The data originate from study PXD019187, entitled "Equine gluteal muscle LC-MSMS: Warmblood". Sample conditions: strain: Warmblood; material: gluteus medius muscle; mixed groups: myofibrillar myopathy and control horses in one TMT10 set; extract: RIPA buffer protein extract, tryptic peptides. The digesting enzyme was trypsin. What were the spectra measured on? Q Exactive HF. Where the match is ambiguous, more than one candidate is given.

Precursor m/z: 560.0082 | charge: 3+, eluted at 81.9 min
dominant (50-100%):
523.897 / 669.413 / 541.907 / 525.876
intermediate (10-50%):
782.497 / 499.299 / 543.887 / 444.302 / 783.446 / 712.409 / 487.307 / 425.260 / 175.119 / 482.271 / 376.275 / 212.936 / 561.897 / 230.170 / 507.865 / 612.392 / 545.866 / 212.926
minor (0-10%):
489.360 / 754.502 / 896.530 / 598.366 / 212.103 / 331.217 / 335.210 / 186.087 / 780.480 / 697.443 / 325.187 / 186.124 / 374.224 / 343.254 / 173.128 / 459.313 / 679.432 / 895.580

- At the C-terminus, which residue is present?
  Arginine (R)

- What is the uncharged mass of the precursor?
  1677.003 Da, i.e. (m/z − 1.00728) × 3.

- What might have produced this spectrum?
  1. (tmt)-TLPAGLLANVPNLR (prob. 99%)

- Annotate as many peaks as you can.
  y1 = 175.119, cleaved tag = 230.170, internal PNL = 325.187, b1 = 331.217, b2 = 444.302, y4-NH3 = 482.271, y4 = 499.299, y5 = 598.366, b4 = 612.392, b5 = 669.413, y6 = 712.409, a6 = 754.502, b6 = 782.497, y7 = 783.446, b7 = 895.580, y8 = 896.530

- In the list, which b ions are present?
  b1, b2, b4, b5, b6 and b7.